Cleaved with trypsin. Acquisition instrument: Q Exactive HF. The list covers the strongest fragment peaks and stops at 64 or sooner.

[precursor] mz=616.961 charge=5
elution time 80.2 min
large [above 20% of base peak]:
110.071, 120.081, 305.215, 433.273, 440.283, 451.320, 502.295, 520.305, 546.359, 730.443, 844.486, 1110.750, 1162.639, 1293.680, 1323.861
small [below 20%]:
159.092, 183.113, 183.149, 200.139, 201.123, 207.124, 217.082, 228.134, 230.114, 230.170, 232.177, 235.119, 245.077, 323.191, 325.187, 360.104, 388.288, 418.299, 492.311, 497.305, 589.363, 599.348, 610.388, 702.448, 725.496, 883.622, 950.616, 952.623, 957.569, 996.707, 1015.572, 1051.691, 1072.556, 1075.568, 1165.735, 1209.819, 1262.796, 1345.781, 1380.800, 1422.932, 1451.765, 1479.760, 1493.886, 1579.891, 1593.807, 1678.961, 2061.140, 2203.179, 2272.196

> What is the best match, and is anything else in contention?
#1 [TMTpro]-QSPINIDEDLTQVNVNLK[TMTpro]K[TMTpro] | very strong

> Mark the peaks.
ion	m/z
internal-IN-28	200.139
internal-DE-28	217.082
internal-IN	228.134
internal-TQ	230.114
internal-DE	245.077
intact tag	305.215
internal-PIN	325.187
internal-DED	360.104
b1	433.273
y1	451.320
a2	492.311
b2-18	502.295
b2	520.305
a3	589.363
b3-18	599.348
a4	702.448
b4	730.443
b5	844.486
y2	883.622
b6	957.569
y3	996.707
y4	1110.750
y5	1209.819
y6	1323.861
y7	1422.932

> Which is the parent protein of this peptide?
Receptor-type tyrosine-protein phosphatase zeta (Ptprz1, Q62656), residues 61 to 79.

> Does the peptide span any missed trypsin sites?
Yes; the enzyme missed 1, after K18.